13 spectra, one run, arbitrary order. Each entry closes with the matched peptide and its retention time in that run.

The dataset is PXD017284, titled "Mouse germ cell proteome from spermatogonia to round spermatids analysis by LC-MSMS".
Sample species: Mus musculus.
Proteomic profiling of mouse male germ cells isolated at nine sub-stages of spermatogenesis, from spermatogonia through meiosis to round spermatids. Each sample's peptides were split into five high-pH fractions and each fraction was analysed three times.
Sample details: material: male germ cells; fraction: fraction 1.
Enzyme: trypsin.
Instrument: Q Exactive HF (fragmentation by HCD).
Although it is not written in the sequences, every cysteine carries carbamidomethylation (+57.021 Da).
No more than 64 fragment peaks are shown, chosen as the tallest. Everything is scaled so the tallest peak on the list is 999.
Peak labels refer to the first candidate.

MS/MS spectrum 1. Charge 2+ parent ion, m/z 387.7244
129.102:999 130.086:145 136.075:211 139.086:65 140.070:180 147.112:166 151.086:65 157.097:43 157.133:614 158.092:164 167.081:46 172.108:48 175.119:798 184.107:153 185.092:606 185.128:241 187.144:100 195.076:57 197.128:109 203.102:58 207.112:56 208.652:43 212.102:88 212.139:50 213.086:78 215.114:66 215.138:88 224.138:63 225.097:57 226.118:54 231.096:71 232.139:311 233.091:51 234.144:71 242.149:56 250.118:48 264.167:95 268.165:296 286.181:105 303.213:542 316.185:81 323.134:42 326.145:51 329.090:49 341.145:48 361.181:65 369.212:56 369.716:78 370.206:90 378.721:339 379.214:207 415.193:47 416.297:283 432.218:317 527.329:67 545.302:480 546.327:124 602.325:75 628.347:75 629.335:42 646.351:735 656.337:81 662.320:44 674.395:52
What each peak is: 158.092 -> y_1-NH3+ | 175.119 -> y_1+ | 212.139 -> b_2-H2O+ | 215.114 -> y_2-NH3+ | 232.139 -> y_2+ | 361.181 -> y_3+ | 378.721 -> precursor-H2O++ | 379.214 -> precursor-NH3++ | 415.193 -> y_4-NH3+ | 432.218 -> y_4+ | 545.302 -> y_5+ | 646.351 -> y_6+
ID: KTIAEGR [very strong, 99%]
Elution time: 11.5 minutes

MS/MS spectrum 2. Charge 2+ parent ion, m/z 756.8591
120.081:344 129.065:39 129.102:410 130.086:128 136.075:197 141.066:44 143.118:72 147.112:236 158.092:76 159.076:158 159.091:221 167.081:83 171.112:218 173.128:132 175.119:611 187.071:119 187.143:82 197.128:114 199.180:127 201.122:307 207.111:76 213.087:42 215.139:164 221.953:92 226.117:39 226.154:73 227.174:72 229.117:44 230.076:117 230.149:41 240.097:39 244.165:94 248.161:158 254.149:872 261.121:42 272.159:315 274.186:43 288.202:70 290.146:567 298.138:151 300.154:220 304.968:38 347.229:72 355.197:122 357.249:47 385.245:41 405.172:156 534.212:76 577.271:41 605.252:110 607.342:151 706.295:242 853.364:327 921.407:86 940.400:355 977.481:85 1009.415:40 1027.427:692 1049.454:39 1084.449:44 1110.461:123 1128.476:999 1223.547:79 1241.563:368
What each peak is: 120.081 -> imm F | 141.066 -> b_2-H2O+ | 158.092 -> y_1-NH3+ | 159.076 -> b_2+ | 173.128 -> SI-CO internal | 175.119 -> y_1+ | 187.143 -> LT-CO internal | 197.128 -> LT-H2O internal | 199.180 -> IL-CO internal | 201.122 -> SI internal | 215.139 -> LT internal | 227.174 -> IL internal | 244.165 -> a_3+ | 254.149 -> b_3-H2O+ | 272.159 -> b_3+ | 290.146 -> y_2+ | 357.249 -> a_4+ | 385.245 -> b_4+ | 405.172 -> y_3+ | 534.212 -> y_4+ | 605.252 -> y_5+ | 706.295 -> y_6+ | 853.364 -> y_7+ | 940.400 -> y_8+ | 1009.415 -> y_9-H2O+ | 1027.427 -> y_9+ | 1110.461 -> y_10-H2O+ | 1128.476 -> y_10+ | 1223.547 -> y_11-H2O+ | 1241.563 -> y_11+
ID: ASILTSSFTAEDDR [very strong, 99%]
Elution time: 55.3 minutes

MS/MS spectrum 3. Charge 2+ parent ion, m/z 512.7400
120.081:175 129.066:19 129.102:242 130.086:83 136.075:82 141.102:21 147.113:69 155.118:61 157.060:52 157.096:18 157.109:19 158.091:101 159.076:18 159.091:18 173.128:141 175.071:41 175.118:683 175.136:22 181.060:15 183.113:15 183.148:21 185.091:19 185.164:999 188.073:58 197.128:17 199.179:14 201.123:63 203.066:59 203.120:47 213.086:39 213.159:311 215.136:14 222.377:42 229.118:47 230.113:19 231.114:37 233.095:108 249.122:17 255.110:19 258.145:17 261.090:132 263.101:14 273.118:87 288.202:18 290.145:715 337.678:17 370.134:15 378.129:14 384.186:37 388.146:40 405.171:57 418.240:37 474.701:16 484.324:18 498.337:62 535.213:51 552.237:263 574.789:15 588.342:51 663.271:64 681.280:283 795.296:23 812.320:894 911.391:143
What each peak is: 120.081 -> imm F | 157.109 -> y_1-H2O+ | 158.091 -> y_1-NH3+ | 175.118 -> y_1+ | 185.164 -> a_2+ | 203.120 -> VM-CO internal | 213.159 -> b_2+ | 231.114 -> VM internal | 233.095 -> ME-CO internal | 261.090 -> ME internal | 263.101 -> FD internal | 273.118 -> y_2-NH3+ | 290.145 -> y_2+ | 378.129 -> FDD internal | 388.146 -> y_3-NH3+ | 405.171 -> y_3+ | 535.213 -> y_4-NH3+ | 552.237 -> y_4+ | 663.271 -> y_5-H2O+ | 681.280 -> y_5+ | 795.296 -> y_6-NH3+ | 812.320 -> y_6+ | 911.391 -> y_7+
ID: LVMEFDDR [very strong, 99%]
Elution time: 48.8 minutes

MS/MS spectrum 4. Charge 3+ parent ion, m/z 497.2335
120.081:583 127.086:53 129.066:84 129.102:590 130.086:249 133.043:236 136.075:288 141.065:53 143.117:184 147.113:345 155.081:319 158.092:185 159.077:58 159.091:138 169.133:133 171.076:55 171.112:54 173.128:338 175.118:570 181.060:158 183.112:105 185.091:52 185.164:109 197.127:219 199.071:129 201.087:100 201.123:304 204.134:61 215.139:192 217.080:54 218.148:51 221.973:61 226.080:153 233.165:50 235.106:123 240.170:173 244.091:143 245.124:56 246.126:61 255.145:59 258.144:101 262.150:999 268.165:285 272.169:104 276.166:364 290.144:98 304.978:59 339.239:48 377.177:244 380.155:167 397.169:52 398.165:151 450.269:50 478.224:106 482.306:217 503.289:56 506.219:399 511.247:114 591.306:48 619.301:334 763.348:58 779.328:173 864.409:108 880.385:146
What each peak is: 133.043 -> imm C(cam) | 158.092 -> y_1-NH3+ | 175.118 -> y_1+ | 226.080 -> b_2-H2O+ | 244.091 -> b_2+ | 245.124 -> y_2-NH3+ | 262.150 -> y_2+ | 268.165 -> PGI internal | 377.177 -> y_3+ | 380.155 -> b_4-H2O+ | 398.165 -> b_4+ | 506.219 -> y_4+ | 511.247 -> b_5+ | 619.301 -> y_5+ | 779.328 -> y_6+ | 880.385 -> y_7+
ID: ENPGIVTCLEDSR [very strong, 99%]
Elution time: 54.0 minutes

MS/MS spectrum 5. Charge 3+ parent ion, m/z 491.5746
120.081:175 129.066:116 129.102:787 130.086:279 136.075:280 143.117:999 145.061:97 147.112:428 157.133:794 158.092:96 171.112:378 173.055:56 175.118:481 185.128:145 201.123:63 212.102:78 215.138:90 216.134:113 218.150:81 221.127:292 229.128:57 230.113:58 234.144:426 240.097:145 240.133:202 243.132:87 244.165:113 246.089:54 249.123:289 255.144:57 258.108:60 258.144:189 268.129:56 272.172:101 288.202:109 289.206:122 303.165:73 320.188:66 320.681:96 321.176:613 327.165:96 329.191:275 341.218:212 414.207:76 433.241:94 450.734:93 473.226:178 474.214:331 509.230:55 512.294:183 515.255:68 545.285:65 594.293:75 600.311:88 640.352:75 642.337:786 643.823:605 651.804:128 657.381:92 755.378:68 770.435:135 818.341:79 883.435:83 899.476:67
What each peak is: 143.117 -> a_2+ | 158.092 -> y_1-NH3+ | 171.112 -> b_2+ | 175.118 -> y_1+ | 255.144 -> y_2-NH3+ | 258.144 -> a_3+ | 268.129 -> b_3-H2O+ | 272.172 -> y_2+ | 545.285 -> y_4+ | 594.293 -> y_11++ | 642.337 -> y_5+ | 651.804 -> y_12++ | 770.435 -> y_6+ | 899.476 -> y_7+
ID: GLDGSGSEKPLCPR [very strong, 99%]
Elution time: 23.0 minutes

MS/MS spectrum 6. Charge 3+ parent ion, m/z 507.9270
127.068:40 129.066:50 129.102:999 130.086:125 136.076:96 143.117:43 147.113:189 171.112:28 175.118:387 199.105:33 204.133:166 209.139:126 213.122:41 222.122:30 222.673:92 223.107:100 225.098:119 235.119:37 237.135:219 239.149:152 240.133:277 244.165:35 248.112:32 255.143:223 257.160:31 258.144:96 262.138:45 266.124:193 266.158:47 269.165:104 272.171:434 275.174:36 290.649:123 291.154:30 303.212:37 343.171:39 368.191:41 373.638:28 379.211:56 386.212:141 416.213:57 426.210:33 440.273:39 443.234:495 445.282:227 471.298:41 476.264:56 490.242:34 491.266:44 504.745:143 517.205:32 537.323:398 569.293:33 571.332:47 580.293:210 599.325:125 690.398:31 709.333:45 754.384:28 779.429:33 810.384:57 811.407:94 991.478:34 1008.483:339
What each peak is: 175.118 -> y_1+ | 222.122 -> y_4++ | 240.133 -> b_2-H2O+ | 258.144 -> b_2+ | 290.649 -> y_5++ | 368.191 -> b_3-H2O+ | 386.212 -> y_3+ | 426.210 -> y_4-NH3+ | 443.234 -> y_4+ | 504.745 -> y_9++ | 580.293 -> y_5+ | 709.333 -> y_6+ | 810.384 -> y_7+ | 1008.483 -> y_9+
ID: KEQKPTTEHGPNR [very strong, 98%]
Elution time: 11.3 minutes

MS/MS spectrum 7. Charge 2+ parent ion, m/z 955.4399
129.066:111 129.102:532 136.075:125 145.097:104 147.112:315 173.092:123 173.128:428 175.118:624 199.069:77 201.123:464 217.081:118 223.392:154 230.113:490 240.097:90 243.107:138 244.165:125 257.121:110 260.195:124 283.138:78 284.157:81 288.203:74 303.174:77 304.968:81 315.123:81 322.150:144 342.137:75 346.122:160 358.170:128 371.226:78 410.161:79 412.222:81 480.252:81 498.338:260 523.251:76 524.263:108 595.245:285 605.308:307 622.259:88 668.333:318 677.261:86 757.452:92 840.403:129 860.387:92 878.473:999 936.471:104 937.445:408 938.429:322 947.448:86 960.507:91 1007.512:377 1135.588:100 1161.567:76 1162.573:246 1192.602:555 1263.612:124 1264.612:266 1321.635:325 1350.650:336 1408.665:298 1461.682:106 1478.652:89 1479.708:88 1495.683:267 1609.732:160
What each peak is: 145.097 -> a_2+ | 173.092 -> b_2+ | 175.118 -> y_1+ | 283.138 -> b_3-H2O+ | 480.252 -> y_4+ | 668.333 -> y_6+ | 860.387 -> y_16-H2O++ | 878.473 -> y_8+ | 1007.512 -> y_9+ | 1192.602 -> y_11+ | 1321.635 -> y_12+ | 1408.665 -> y_13+ | 1478.652 -> y_14-NH3+ | 1495.683 -> y_14+ | 1609.732 -> y_15+
ID: TAQNSSEGQEPISTTGFR [very strong, 99%]
Elution time: 38.6 minutes

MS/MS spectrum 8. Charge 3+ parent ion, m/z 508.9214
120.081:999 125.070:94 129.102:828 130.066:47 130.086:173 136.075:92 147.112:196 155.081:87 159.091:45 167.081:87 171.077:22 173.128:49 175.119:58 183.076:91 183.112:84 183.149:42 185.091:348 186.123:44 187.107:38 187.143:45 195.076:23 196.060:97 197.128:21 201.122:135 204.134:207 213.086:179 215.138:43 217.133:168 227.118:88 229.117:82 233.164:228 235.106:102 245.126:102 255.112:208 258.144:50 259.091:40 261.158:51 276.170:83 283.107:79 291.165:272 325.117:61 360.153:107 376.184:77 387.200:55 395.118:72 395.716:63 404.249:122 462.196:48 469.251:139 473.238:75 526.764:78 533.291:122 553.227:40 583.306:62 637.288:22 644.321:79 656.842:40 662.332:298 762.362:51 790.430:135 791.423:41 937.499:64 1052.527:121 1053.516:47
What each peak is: 120.081 -> imm F | 129.102 -> y_1-H2O+ | 130.086 -> y_1-NH3+ | 147.112 -> y_1+ | 173.128 -> LS-CO internal | 183.112 -> LS-H2O internal | 185.091 -> a_2+ | 186.123 -> y_2-H2O+ | 187.107 -> y_2-NH3+ | 195.076 -> b_2-H2O+ | 201.122 -> LS internal | 204.134 -> y_2+ | 213.086 -> b_2+ | 217.133 -> PF-CO internal | 229.117 -> LD internal | 233.164 -> FL-CO internal | 245.126 -> PF internal | 258.144 -> y_5-H2O++ | 259.091 -> EE internal | 261.158 -> FL internal | 276.170 -> FK internal | 291.165 -> y_3+ | 360.153 -> b_3+ | 376.184 -> FLD internal | 387.200 -> y_7-NH3++ | 395.716 -> y_7++ | 404.249 -> y_4+ | 469.251 -> y_8++ | 473.238 -> b_4+ | 526.764 -> y_9++ | 533.291 -> y_5+ | 583.306 -> y_10++ | 644.321 -> y_6-H2O+ | 656.842 -> y_11++ | 662.332 -> y_6+ | 790.430 -> y_7+ | 937.499 -> y_8+ | 1052.527 -> y_9+
ID: DPFLDFKEELSGK [very strong, 99%]
Elution time: 75.0 minutes

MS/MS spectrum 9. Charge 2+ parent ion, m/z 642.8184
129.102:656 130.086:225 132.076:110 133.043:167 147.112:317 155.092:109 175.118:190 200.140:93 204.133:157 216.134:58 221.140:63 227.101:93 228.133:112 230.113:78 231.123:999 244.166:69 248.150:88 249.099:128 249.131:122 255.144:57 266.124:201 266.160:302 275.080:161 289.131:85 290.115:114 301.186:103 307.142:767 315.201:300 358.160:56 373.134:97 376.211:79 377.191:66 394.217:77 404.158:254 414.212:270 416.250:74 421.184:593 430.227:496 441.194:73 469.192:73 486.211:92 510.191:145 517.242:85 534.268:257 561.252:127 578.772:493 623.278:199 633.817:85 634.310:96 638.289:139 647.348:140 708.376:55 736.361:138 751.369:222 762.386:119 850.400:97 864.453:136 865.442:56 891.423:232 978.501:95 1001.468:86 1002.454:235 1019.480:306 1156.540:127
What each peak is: 129.102 -> y_1-H2O+ | 130.086 -> y_1-NH3+ | 133.043 -> imm C(cam) | 147.112 -> y_1+ | 200.140 -> IN-CO internal | 228.133 -> IN internal | 248.150 -> b_2-H2O+ | 249.131 -> b_2-NH3+ | 266.124 -> HQ internal | 266.160 -> b_2+ | 275.080 -> NC internal | 289.131 -> y_2-H2O+ | 290.115 -> y_2-NH3+ | 307.142 -> y_2+ | 358.160 -> EDI internal | 373.134 -> QED internal | 376.211 -> b_3-H2O+ | 377.191 -> b_3-NH3+ | 394.217 -> b_3+ | 404.158 -> y_3-NH3+ | 421.184 -> y_3+ | 510.191 -> HQED internal | 517.242 -> y_4-NH3+ | 534.268 -> y_4+ | 561.252 -> b_9-NH3++ | 578.772 -> y_9++ | 633.817 -> precursor-H2O++ | 634.310 -> precursor-NH3++ | 638.289 -> b_5+ | 647.348 -> y_5+ | 751.369 -> b_6+ | 762.386 -> y_6+ | 864.453 -> b_7+ | 891.423 -> y_7+ | 978.501 -> b_8+ | 1001.468 -> y_8-H2O+ | 1002.454 -> y_8-NH3+ | 1019.480 -> y_8+ | 1156.540 -> y_9+
ID: KHQEDIINCK [very strong, 99%]
Elution time: 14.4 minutes

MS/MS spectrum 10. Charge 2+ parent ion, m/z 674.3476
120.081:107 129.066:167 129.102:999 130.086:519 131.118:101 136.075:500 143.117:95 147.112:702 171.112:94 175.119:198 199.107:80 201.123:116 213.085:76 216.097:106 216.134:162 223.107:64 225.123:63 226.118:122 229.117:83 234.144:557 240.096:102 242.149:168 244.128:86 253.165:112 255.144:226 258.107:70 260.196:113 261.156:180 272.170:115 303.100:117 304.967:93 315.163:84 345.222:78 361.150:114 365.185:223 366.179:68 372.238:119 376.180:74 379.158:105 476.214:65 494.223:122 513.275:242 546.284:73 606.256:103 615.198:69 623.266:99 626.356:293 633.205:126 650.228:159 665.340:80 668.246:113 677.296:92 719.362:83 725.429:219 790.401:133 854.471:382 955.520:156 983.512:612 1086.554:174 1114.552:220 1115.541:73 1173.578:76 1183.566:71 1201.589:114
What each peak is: 129.102 -> y_1-H2O+ | 130.086 -> y_1-NH3+ | 147.112 -> y_1+ | 201.123 -> DI-CO internal | 216.134 -> y_2-H2O+ | 229.117 -> DI internal | 234.144 -> y_2+ | 253.165 -> b_2-NH3+ | 365.185 -> y_3+ | 476.214 -> y_4-H2O+ | 494.223 -> y_4+ | 513.275 -> b_4+ | 623.266 -> y_5+ | 626.356 -> b_5+ | 665.340 -> precursor-H2O++ | 725.429 -> b_6+ | 854.471 -> b_7+ | 955.520 -> a_8+ | 983.512 -> b_8+ | 1086.554 -> a_9+ | 1114.552 -> b_9+ | 1183.566 -> b_10-H2O+ | 1201.589 -> b_10+
ID: IRQDIVEEMSK [very strong, 99%]
Elution time: 38.1 minutes

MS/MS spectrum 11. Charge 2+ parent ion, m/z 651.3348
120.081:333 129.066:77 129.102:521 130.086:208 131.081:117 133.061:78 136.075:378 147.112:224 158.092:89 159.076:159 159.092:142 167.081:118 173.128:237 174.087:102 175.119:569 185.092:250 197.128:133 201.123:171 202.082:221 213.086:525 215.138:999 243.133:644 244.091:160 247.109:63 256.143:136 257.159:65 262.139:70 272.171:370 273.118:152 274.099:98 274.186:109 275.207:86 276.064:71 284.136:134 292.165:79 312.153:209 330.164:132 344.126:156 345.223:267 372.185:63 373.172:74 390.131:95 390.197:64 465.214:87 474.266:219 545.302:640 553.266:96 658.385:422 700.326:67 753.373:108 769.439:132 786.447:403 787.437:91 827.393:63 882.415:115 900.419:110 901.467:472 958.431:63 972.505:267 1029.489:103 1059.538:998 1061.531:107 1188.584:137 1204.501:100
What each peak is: 131.081 -> SA-CO internal | 158.092 -> y_1-NH3+ | 159.076 -> SA internal | 175.119 -> y_1+ | 215.138 -> a_2+ | 243.133 -> b_2+ | 244.091 -> DQ internal | 257.159 -> y_2-NH3+ | 274.186 -> y_2+ | 312.153 -> b_3-H2O+ | 330.164 -> b_3+ | 345.223 -> y_3+ | 474.266 -> y_4+ | 545.302 -> y_5+ | 658.385 -> y_6+ | 786.447 -> y_7+ | 901.467 -> y_8+ | 972.505 -> y_9+ | 1059.538 -> y_10+ | 1188.584 -> y_11+
ID: LESADQLAEAVR [very strong, 99%]
Probably mixed in: NSAFESLYQDK/2 at m/z 651.30, with 147.112 -> y_1+ | 202.082 -> b_2+ | 262.139 -> y_2+ | 273.118 -> b_3+ | 390.197 -> y_3+ | 753.373 -> y_6+ | 882.415 -> y_7+ | 1029.489 -> y_8+
Elution time: 50.5 minutes

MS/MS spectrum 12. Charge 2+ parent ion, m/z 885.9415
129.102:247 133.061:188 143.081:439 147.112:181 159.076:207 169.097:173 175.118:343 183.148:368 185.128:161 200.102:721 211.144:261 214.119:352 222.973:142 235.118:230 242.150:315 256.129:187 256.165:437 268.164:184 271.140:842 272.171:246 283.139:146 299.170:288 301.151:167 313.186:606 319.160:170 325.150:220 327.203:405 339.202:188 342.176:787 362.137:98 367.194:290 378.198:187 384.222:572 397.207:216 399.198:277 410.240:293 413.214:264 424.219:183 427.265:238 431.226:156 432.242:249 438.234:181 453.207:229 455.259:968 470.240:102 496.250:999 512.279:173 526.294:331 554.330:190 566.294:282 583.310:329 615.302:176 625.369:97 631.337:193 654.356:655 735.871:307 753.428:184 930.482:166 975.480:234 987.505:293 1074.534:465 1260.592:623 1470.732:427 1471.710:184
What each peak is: 129.102 -> y_1-H2O+ | 143.081 -> b_2+ | 147.112 -> y_1+ | 214.119 -> b_3+ | 256.129 -> ASP internal | 268.164 -> PLG internal | 283.139 -> b_4-H2O+ | 301.151 -> b_4+ | 397.207 -> PLGE internal | 399.198 -> y_3+ | 496.250 -> y_4+ | 615.302 -> y_5-H2O+ | 735.871 -> y_14++ | 930.482 -> y_8+ | 987.505 -> y_9+ | 1074.534 -> y_10+ | 1260.592 -> y_12+ | 1470.732 -> y_14+
ID: AAASPLGESGPSIHPHDK [very strong, 99%]
Elution time: 26.8 minutes

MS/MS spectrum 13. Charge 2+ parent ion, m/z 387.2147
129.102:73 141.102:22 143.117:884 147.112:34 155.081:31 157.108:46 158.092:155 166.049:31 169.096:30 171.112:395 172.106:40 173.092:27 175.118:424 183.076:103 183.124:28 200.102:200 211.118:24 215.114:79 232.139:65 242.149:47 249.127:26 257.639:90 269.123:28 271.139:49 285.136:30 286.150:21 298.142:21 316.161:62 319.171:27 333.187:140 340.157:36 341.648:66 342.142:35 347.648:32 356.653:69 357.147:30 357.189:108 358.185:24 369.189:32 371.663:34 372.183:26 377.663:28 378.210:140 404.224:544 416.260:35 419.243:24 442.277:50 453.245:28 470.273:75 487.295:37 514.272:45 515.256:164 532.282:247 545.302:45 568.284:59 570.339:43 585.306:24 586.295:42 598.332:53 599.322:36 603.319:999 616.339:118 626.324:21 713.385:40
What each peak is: 143.117 -> a_2+ | 155.081 -> AT-H2O internal | 157.108 -> y_1-H2O+ | 158.092 -> y_1-NH3+ | 171.112 -> b_2+ | 172.106 -> AQ-CO internal | 173.092 -> AT internal | 175.118 -> y_1+ | 200.102 -> AQ internal | 215.114 -> y_2-NH3+ | 232.139 -> y_2+ | 242.149 -> b_3+ | 257.639 -> y_5-H2O++ | 271.139 -> AQA internal | 316.161 -> y_3-NH3+ | 333.187 -> y_3+ | 378.210 -> precursor-H2O++ | 404.224 -> y_4+ | 514.272 -> y_5-H2O+ | 515.256 -> y_5-NH3+ | 532.282 -> y_5+ | 585.306 -> y_6-H2O+ | 586.295 -> y_6-NH3+ | 603.319 -> y_6+
ID: AVAQATGR [very strong, 99%]
Elution time: 11.7 minutes